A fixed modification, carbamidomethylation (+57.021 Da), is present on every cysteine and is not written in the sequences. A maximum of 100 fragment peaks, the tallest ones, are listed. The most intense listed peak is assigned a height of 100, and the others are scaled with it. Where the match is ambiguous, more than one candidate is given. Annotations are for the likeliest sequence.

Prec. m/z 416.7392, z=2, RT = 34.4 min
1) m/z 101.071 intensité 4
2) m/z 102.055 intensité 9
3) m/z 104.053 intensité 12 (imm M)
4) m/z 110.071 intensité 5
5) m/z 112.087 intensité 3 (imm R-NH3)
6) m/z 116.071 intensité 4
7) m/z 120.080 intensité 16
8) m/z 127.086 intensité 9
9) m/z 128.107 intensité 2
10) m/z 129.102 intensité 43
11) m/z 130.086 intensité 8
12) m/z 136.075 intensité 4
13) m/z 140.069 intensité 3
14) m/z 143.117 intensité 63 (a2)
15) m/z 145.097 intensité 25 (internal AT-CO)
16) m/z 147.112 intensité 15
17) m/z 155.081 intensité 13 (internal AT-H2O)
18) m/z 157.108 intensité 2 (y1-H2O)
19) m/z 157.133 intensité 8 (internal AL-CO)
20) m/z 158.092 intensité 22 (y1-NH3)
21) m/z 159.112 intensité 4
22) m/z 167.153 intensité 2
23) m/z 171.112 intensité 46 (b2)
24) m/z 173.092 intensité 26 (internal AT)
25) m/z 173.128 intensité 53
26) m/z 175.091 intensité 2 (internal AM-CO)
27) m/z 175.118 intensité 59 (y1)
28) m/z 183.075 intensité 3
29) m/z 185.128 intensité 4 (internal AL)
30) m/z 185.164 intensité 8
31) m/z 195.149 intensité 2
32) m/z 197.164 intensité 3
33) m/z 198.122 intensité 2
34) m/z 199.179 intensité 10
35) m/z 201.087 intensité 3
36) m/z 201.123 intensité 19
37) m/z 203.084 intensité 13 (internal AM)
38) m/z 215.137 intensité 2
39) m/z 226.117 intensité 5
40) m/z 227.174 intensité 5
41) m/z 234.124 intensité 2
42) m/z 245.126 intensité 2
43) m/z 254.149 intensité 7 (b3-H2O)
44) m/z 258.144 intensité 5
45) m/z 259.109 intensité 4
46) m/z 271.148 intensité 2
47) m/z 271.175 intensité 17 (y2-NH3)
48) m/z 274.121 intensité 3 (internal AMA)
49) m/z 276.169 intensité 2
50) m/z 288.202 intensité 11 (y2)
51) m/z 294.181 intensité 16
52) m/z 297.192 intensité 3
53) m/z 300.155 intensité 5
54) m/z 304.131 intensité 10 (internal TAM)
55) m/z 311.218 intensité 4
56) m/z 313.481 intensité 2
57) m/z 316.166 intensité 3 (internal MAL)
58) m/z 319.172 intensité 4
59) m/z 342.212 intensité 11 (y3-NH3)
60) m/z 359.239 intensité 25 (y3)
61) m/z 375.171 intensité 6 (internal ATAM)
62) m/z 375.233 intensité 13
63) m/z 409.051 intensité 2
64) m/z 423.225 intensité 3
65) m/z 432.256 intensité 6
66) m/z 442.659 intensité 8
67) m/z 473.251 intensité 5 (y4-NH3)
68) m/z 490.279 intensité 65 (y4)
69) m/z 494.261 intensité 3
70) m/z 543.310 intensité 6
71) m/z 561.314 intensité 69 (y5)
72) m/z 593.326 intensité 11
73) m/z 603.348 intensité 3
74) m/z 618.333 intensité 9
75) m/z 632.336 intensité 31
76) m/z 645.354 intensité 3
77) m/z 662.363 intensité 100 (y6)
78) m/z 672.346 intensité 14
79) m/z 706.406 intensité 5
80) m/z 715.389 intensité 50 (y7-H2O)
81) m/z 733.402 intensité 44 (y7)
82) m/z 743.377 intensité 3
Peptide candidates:
1) VATAMALR (confidence 0.99)
Modified residues: none | Intensity explained: 63% | Cleavages seen: 7 of 7 | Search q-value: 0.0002 | Order not shown by the fragments: none

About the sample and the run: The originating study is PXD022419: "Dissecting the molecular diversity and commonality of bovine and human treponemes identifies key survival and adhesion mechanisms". The sample: material: cell pellet. Digestion enzyme: trypsin. Analysis was carried out on Q Exactive.